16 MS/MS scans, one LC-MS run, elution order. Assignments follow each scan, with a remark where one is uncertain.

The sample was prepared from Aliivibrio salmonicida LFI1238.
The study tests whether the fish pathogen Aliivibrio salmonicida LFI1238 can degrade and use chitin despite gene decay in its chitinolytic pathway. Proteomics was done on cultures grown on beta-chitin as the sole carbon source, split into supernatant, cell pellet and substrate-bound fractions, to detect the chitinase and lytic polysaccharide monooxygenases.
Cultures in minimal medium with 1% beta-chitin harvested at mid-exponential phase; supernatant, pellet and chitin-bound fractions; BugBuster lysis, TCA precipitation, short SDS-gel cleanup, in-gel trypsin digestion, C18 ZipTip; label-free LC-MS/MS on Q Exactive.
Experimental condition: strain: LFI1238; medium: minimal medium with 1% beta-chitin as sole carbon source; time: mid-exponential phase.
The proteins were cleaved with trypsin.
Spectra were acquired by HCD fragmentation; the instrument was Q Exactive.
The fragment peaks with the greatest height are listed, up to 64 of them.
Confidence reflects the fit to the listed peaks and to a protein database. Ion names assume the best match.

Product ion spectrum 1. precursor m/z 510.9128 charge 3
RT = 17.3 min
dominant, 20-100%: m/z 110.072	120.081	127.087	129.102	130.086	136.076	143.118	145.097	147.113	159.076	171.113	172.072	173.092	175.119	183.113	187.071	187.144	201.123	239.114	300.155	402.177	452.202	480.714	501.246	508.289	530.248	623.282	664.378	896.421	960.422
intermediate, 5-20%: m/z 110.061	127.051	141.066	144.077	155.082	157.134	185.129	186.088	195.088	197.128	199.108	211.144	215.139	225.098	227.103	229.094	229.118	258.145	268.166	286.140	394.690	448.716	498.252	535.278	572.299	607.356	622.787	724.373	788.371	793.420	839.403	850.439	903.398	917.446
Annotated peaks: y1 (175.119), y4 (572.299), y6 (788.371), y6(2+) (394.690), y7 (903.398), y7(2+) (452.202), y8 (960.422), y8(2+) (480.714), y9(2+) (530.248), y11(2+) (623.282), b2 (173.092), y6-CH4SO (724.373), y7-CH4SO (839.403), y8-CH4SO (896.421), y8-CH4SO(2+) (448.716), y9-CH4SO(2+) (498.252), b2-H2O (155.082), b3-H2O (268.166), a2 (145.097), int GEV (286.140), int IGE (300.155), Imm-H (110.072)
Suggested sequence: ATIGEVGN[Deamidated]SEHM[Oxidation]LR
Confidence: almost certain
Other contenders: none

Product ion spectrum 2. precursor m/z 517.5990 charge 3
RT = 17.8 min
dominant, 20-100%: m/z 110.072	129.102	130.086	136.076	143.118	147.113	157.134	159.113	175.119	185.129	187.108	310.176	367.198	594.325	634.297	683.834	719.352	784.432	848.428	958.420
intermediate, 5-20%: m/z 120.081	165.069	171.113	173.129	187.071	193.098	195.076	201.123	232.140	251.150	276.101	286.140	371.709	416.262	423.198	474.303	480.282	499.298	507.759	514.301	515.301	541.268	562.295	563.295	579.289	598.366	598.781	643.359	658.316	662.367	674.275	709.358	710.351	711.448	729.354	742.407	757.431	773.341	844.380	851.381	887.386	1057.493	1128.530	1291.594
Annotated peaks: y1 (147.113), y2 (310.176), y3 (367.198), y4 (480.282), y5 (594.325), y6 (709.358), y9(2+) (541.268), y10(2+) (598.781), y11(2+) (634.297), y12(2+) (683.834), y13(2+) (719.352), b2 (185.129), y1-H2O (129.102), y1-NH3 (130.086), y13-H2O(2+) (710.351), a2 (157.134), int AV-CO (143.118), int AV (171.113), int AD (187.071), int VAD (286.140), Imm-Y (136.076)
Suggested sequence: IAVADRTDN[Deamidated]NLGYK
Confidence: highly likely
Other contenders: none

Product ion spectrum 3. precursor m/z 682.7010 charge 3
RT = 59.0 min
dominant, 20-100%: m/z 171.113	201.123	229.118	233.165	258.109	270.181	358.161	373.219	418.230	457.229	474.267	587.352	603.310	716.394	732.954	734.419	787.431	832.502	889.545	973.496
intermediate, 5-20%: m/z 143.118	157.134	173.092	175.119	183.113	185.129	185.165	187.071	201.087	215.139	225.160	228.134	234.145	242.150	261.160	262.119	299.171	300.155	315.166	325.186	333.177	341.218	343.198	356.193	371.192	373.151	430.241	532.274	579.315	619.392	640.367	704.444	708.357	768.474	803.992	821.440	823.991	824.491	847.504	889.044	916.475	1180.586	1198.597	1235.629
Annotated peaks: y1 (175.119), y3 (373.219), y4 (474.267), y5 (587.352), y6 (734.419), y7 (847.504), y11 (1235.629), b2 (201.087), b3 (258.109), b4 (371.192), b7 (640.367), b13 (1198.597), y3-NH3 (356.193), b13-H2O (1180.586), a2 (173.092), a4 (343.198), int VAG (228.134), int LGV (270.181), int EGI (300.155), int GILG (341.218)
Suggested sequence: AEGILGVVAGDDTIFITPTR as its M+1 isotope
Confidence: almost certain
Other contenders: none

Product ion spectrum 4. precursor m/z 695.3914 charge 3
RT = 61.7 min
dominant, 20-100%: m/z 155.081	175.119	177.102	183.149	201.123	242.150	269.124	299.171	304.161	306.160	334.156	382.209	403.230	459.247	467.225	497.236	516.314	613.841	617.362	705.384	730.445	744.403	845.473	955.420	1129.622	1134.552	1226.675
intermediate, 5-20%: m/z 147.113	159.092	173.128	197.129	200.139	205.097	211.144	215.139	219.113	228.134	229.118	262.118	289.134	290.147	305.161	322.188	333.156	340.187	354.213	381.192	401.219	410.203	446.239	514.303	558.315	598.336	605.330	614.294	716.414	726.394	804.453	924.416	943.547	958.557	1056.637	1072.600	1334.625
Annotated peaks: y1 (175.119), y2 (290.147), y3 (403.230), y4 (516.314), y5 (617.362), y6 (730.445), y7 (845.473), y8 (958.557), y9 (1072.600), y10 (1129.622), y11 (1226.675), y11(2+) (613.841), b2 (242.150), b3 (299.171), b8 (744.403), y11-NH3(2+) (605.330), b8-H2O (726.394), a8 (716.414), int PG (155.081), int GF-CO (177.102), int IP-CO (183.149), int LT-H2O (197.129), int NL-CO (200.139), int LD-CO (201.123), int GF (205.097), int IP (211.144), int LT (215.139), int NL (228.134), int LD (229.118), int PGN (269.124), int GAGF (333.156), int IPGN (382.209), int PGNLD (497.236)
Suggested sequence: IQGIGAGFIPGNLDLTLIDR as its M+1 isotope
Confidence: almost certain
Other contenders: none

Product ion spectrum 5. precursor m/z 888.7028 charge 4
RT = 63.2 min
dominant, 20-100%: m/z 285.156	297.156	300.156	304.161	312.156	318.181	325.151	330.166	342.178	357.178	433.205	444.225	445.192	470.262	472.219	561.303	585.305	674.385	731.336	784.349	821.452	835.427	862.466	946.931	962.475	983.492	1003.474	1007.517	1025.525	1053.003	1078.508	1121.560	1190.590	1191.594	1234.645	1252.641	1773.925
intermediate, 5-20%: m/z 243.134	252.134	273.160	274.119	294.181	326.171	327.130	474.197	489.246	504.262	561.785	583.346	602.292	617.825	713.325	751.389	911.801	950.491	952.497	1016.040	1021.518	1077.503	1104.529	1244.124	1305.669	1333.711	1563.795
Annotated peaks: y2 (304.161), y3 (433.205), y4 (561.303), y5 (674.385), y6 (821.452), y7 (950.491), y8 (1007.517), y8(2+) (504.262), y9 (1121.560), y10 (1234.645), y10(2+) (617.825), y11 (1333.711), y13 (1563.795), y15 (1773.925), y17(2+) (1016.040), y21(2+) (1252.641), y21(3+) (835.427), y25(3+) (983.492), b3 (285.156), b4 (342.178), b5 (489.246), y9-NH3 (1104.529), y21-NH3(2+) (1244.124), b4-NH3 (325.151), b5-NH3 (472.219), b6-NH3 (585.305), int LTD-H2O (312.156), int LGF (318.181), int LDP (326.171), int PDN (327.130), int LTD (330.166), int TDLD (445.192), int PDNF (474.197), int PDNFK (602.292), int PDNFKE (731.336)
Suggested sequence: GNLGFLTDLDPDNFKEPLTEVLNGEFIKEER as its M+2 isotope
Confidence: almost certain
Other contenders: none

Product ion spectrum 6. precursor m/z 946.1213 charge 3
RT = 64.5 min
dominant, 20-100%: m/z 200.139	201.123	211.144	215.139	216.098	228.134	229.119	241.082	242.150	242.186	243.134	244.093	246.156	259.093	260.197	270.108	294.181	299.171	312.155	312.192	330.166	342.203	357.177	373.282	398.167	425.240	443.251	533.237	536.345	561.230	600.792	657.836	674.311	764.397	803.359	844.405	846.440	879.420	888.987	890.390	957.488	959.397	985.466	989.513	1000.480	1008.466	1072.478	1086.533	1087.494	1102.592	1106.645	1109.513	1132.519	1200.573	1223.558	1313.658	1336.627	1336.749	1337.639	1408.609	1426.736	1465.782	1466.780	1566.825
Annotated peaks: y12 (1408.609), b2 (242.186), b8 (844.405), b9 (957.488), b10 (1086.533), b11 (1200.573), b11(2+) (600.792), b12 (1313.658), b13 (1426.736), y2-H2O (259.093), b18-NH3(2+) (985.466), int PGD (270.108), int LES-H2O (312.155), int LES (330.166), int LEN (357.177), int PGDQ (398.167), int LESI (443.251), int PGDQY (561.230), int PGDQYL (674.311)
Suggested sequence: IKLSDDGDLENLIPGDQYLESIEEE as its M+2 isotope
Confidence: highly likely
Other contenders: none

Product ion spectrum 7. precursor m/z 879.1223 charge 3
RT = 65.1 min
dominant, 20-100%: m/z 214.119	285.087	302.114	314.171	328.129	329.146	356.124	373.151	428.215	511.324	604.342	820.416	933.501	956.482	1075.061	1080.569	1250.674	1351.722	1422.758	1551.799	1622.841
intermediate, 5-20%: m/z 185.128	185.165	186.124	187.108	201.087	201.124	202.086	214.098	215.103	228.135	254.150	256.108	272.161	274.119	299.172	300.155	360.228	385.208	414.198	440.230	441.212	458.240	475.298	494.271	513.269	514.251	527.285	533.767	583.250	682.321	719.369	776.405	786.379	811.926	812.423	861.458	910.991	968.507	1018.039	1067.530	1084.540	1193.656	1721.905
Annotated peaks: y4 (475.298), y5 (604.342), y6 (719.369), y7 (820.416), y8 (933.501), y9 (1080.569), y10 (1193.656), y11 (1250.674), y12 (1351.722), y13 (1422.758), y14 (1551.799), y14(2+) (776.405), y15 (1622.841), y15(2+) (811.926), y16 (1721.905), y16(2+) (861.458), y17(2+) (910.991), y18(2+) (968.507), y19(2+) (1018.039), y20(2+) (1075.061), b2 (302.114), b3 (373.151), b5-NH3 (583.250), b6-NH3 (682.321), a2 (274.119), int AI (185.128), int NV-CO (186.124), int VD-CO (187.108), int AE (201.087), int NV (214.119), int VD (215.103), int IN (228.135), int TGL-H2O (254.150), int TGL (272.161), int AIN (299.172), int DAI (300.155), int VDV (314.171), int NVD (329.146), int DVVA (385.208), int DAIN (414.198), int NVDV (428.215), y15(2+) M+1 (812.423)
Suggested sequence: WDAINVDVVAEATGLFLTDETARK as its M+1 isotope
Confidence: almost certain
Other contenders: none

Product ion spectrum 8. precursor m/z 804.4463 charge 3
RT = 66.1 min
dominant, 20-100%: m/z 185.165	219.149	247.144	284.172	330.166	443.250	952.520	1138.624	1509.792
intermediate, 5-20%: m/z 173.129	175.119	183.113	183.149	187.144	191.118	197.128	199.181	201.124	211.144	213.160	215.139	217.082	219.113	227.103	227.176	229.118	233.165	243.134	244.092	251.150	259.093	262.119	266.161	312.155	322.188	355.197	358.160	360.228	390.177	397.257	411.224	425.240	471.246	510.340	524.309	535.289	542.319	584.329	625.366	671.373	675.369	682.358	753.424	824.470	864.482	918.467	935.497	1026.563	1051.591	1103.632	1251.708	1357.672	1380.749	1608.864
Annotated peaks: y2 (284.172), y3 (397.257), y4 (510.340), y5 (625.366), y6 (753.424), y7 (824.470), y8 (952.520), y9 (1051.591), y10 (1138.624), y11 (1251.708), y12 (1380.749), y13 (1509.792), y14 (1608.864), b2 (247.144), b3 (360.228), y2-H2O (266.161), y8-NH3 (935.497), y12-NH3(2+) (682.358), b6-H2O (671.373), a2 (219.149), int IS-CO (173.129), int IS-H2O (183.113), int LV-CO (185.165), int LL-CO (199.181), int IS (201.124), int LV (213.160), int EL-CO (215.139), int SE (217.082), int LL (227.176), int VE (229.118), int EL (243.134), int QD (244.092), int IH (251.150), int EE (259.093), int ISE-H2O (312.155), int ISE (330.166), int VEE (358.160), int ISEL (443.250), int LVEE (471.246)
Suggested sequence: VFISELLVEELSVQAQDIIHK as its M+1 isotope
Confidence: almost certain
Other contenders: none

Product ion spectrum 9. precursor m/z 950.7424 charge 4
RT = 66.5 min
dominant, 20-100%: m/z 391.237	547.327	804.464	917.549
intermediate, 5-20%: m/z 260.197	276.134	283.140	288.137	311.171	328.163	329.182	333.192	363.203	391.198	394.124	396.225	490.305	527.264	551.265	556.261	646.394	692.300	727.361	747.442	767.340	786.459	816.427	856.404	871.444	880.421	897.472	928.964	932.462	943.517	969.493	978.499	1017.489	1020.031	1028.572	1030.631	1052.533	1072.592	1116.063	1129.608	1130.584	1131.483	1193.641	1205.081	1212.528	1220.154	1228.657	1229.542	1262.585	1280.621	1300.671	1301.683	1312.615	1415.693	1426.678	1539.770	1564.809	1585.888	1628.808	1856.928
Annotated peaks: y2 (260.197), y3 (391.237), y4 (490.305), y5 (547.327), y6 (646.394), y7 (747.442), y8 (804.464), y9 (917.549), y10 (1030.631), y15 (1585.888), y18(2+) (943.517), y20(2+) (1028.572), y24(2+) (1228.657), b4 (391.198), y8-H2O (786.459), y24-NH3(2+) (1220.154), y31-H2O(2+) (1564.809), b12-NH3 (1212.528), a4 (363.203), int GVM (288.137), int GGNV (328.163), int PSLEE (556.261)
Suggested sequence: ATAFFNSYGGNVIAQNSGLGDKPSLEELIGTVGVMLK as its M+2 isotope
Confidence: more likely than not
Other contenders: ATAFFNSYGGNVIAQN[Deamidated]SGLGDKPSLEELIGTVGVMLK as its M+1 isotope [less likely]; ATAFFNSYGGN[Deamidated]VIAQNSGLGDKPSLEELIGTVGVMLK as its M+1 isotope [less likely]
Deamidation and a 13C precursor both add about 1 Da.

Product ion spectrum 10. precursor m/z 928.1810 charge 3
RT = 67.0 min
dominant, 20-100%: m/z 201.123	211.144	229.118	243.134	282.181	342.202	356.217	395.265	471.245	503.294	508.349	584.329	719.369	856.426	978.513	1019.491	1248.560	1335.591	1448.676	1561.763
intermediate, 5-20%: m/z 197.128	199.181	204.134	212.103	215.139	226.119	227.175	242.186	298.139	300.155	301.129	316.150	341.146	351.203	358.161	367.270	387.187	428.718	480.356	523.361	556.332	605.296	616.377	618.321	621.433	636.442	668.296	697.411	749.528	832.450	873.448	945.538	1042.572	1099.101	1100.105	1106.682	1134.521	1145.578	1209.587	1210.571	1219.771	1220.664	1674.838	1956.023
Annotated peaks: y4 (503.294), y5 (618.321), y6 (719.369), y7 (856.426), y7(2+) (428.718), y8 (1019.491), y9 (1134.521), y10 (1248.560), y11 (1335.591), y11(2+) (668.296), y12 (1448.676), y13 (1561.763), y14 (1674.838), y15(2+) (873.448), y17 (1956.023), y17(2+) (978.513), y19(2+) (1099.101), b2 (229.118), b3 (342.202), b4 (471.245), b5 (584.329), b6 (697.411), b10 (1106.682), b11 (1219.771), a2 (201.123), a5 (556.332), int II-CO (199.181), int PL (211.144), int IE-CO (215.139), int II (227.175), int IK (242.186), int IE (243.134), int PLA (282.181), int YH (301.129), int IIE (356.217), int PLAI (395.265), int PLAIL (508.349), int PLAILL (621.433)
Suggested sequence: DIIEIIKPLAILLSNDYHTDSQIR as its M+2 isotope
Confidence: almost certain
Other contenders: none

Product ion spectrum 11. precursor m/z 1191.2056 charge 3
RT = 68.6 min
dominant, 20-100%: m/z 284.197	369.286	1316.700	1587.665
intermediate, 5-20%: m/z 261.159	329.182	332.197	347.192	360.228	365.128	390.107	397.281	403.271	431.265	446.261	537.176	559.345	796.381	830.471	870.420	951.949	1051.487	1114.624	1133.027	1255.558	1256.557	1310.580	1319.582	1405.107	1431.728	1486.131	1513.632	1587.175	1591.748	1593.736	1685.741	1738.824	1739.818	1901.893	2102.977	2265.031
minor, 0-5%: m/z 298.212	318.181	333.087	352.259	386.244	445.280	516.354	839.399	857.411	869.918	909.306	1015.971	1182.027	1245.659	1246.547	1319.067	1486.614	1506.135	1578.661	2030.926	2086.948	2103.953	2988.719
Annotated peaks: y3 (347.192), y4 (446.261), y5 (559.345), y7 (830.471), y10 (1114.624), y11 (1245.659), y12 (1316.700), y13 (1431.728), y14 (1591.748), y14(2+) (796.381), y15 (1738.824), y15(2+) (869.918), y16 (1901.893), y17 (2030.926), y17(2+) (1015.971), y18(2+) (1051.487), y19 (2265.031), y19(2+) (1133.027), y24(2+) (1405.107), y26(2+) (1513.632), y27(2+) (1587.175), b3 (284.197), b4 (397.281), b26(2+) (1506.135), y3-H2O (329.182), y20-NH3(2+) (1182.027), y21-NH3(2+) (1246.547), y22-NH3(2+) (1310.580), y27-NH3(2+) (1578.661), a4 (369.286), int IF (261.159), int IFG (318.181), int AIF (332.197), int C[Carbamidomethyl]GD (333.087), int FGC[Carbamidomethyl] (365.128), int GC[Carbamidomethyl]GD (390.107), int VAIF (431.265), y15(2+) M+1 (870.420), y27(2+) M+1 (1587.665), y15 M+1 (1739.818)
Suggested sequence: LVAIFGC[Carbamidomethyl]GDQEDYAEYFC[Carbamidomethyl]DAMGNIRDIVEAK as its M+2 isotope
Confidence: almost certain
Other contenders: none

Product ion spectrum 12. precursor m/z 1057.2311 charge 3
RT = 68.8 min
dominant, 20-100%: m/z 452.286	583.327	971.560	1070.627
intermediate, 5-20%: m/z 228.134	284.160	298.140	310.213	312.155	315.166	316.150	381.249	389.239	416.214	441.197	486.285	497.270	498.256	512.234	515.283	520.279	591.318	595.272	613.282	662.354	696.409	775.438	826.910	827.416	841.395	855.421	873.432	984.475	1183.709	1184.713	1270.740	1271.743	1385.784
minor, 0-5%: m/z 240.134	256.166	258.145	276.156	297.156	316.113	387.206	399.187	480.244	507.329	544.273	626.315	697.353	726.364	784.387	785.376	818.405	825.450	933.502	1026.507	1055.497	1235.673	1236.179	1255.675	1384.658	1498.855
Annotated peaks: y2 (276.156), y3 (389.239), y4 (520.279), y5 (591.318), y6 (662.354), y7 (775.438), y9 (971.560), y9(2+) (486.285), y10 (1070.627), y11 (1183.709), y12 (1270.740), y14 (1498.855), b4 (416.214), b5 (515.283), b9 (873.432), y2-H2O (258.145), b3-H2O (284.160), b4-NH3 (399.187), b5-H2O (497.270), b5-NH3 (498.256), b8-H2O (784.387), b9-H2O (855.421), b17-H2O(2+) (826.910), b20-H2O(2+) (984.475), int IN (228.134), int LAA (256.166), int SIN-H2O (297.156), int VTD-H2O (298.140), int LVP (310.213), int PVD (312.155), int SIN (315.166), int DEA (316.113), int VTD (316.150), int PVLA (381.249), int LAAM (387.206), int PVDE (441.197), int PVLAA (452.286), int PVDEA (512.234), int PVLAAM (583.327), int PVDEAT (613.282), b17-H2O(2+) M+1 (827.416), y11 M+1 (1184.713), y12 M+1 (1271.743)
Suggested sequence: TSINVTDAAGKPVDEATLDSLVPVLAAMIEK as its M+1 isotope
Confidence: almost certain
Other contenders: none

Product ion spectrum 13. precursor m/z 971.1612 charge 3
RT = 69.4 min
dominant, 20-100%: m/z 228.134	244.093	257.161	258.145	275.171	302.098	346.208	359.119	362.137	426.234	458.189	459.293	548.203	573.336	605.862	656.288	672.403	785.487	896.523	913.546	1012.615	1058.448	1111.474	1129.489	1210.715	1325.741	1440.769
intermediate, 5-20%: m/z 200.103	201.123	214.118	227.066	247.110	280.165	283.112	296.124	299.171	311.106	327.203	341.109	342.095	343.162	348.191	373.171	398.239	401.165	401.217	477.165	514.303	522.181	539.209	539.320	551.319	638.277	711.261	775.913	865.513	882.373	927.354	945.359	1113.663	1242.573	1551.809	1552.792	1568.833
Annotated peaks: y2 (275.171), y3 (346.208), y4 (459.293), y5 (573.336), y6 (672.403), y7 (785.487), y8 (913.546), y9 (1012.615), y10 (1113.663), y11 (1210.715), y11(2+) (605.862), y12 (1325.741), y13 (1440.769), y14 (1568.833), b3 (302.098), b4 (401.165), b5 (548.203), b6 (711.261), b8 (945.359), b9 (1058.448), b10 (1129.489), b11 (1242.573), y2-H2O (257.161), y2-NH3 (258.145), y8-NH3 (896.523), y14-NH3 (1551.809), y14-H2O(2+) (775.913), b8-H2O (927.354), b10-H2O (1111.474), a4 (373.171), int AQ (200.103), int TV (201.123), int VN (214.118), int VQ (228.134), int QD (244.093), int VM[Oxidation] (247.110), int M[Oxidation]Y-CO (283.112), int NLA (299.171), int M[Oxidation]Y (311.106), int IVN (327.203), int VQD (343.162), int SFL (348.191), int QDD (359.119), int DVM[Oxidation] (362.137), int VNLA (398.239), int PTVQ (426.234), int VQDD (458.189), int DDVM[Oxidation] (477.165), int PTVQI (539.320)
Suggested sequence: ADDVM[Oxidation]YSFLALVQDDPTVQIVNLAQK as its M+2 isotope
Confidence: almost certain
Other contenders: none

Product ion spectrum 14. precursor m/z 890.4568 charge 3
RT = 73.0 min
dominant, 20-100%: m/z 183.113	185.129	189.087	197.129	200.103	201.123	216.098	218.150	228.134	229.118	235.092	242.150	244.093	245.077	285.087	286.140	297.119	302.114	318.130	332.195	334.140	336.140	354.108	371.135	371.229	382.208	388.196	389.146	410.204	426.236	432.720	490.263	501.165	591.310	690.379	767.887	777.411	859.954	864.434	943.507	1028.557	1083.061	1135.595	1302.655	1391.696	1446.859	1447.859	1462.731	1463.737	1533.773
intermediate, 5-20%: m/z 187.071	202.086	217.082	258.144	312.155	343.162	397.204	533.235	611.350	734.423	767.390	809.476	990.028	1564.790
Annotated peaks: y2 (235.092), y3 (336.140), b3 (286.140), y2-H2O (217.082), y3-H2O (318.130), b9-NH3 (864.434), a3 (258.144)
Suggested sequence: GLDIGLSPQDLQHTLVAQFADITSE as its M+1 isotope
Confidence: about even
Other contenders: none

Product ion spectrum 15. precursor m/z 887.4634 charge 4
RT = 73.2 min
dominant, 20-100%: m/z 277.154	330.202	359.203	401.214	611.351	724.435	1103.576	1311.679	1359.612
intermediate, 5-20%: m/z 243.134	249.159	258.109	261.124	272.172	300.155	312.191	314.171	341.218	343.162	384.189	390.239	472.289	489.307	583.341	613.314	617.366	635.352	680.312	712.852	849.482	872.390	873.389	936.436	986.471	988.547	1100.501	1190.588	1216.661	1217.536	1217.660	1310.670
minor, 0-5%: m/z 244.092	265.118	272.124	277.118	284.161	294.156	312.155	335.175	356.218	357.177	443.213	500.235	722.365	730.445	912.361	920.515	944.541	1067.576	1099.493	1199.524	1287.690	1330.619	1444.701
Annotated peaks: y3 (335.175), y8 (936.436), y9 (1099.493), y11 (1359.612), y11(2+) (680.312), b2 (277.154), b3 (390.239), b4 (489.307), b5 (617.366), b6 (730.445), b8 (944.541), a2 (249.159), int DVG (272.124), int IVQ (341.218), int QID (357.177), y9 M+1 (1100.501)
Suggested sequence: LYIVQIDVGEQSLQTVTSLVPYYTEEELMGK as its M+1 isotope
Confidence: highly likely
Other contenders: none

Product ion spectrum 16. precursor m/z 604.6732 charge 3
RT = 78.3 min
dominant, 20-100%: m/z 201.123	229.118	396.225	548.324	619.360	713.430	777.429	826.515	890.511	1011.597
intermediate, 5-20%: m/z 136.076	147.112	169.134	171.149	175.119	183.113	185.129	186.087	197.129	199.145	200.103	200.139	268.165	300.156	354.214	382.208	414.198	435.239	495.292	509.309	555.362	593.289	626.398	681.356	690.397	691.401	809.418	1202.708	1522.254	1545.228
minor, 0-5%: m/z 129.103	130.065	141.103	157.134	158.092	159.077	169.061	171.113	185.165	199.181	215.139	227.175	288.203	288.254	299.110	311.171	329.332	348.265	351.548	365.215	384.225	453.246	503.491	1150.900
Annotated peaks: y1 (175.119), y2 (288.203), y3 (435.239), y4 (548.324), y5 (619.360), y6 (690.397), y7 (777.429), y8 (890.511), b2 (229.118), b3 (300.156), b4 (414.198), b7 (681.356), b8 (809.418), y1-NH3 (158.092), y5-CH4SO (555.362), y6-CH4SO (626.398), y7-CH4SO (713.430), y8-CH4SO (826.515), y13-NH3(2+) (691.401), b6-NH3 (593.289), a2 (201.123), int IA-CO (157.134), int SA (159.077), int PV-CO (169.134), int VA (171.113), int IA (185.129), int AN (186.087), int PV (197.129), int IL-CO (199.181), int AQ (200.103), int IL (227.175), int PVA (268.165), int NPV (311.171), int ANPV (382.208), int IANP (396.225), int PVAQI (509.309)
Suggested sequence: N[Deamidated]IANPVAQILSAALM[Oxidation]LR
Confidence: highly likely
Other contenders: none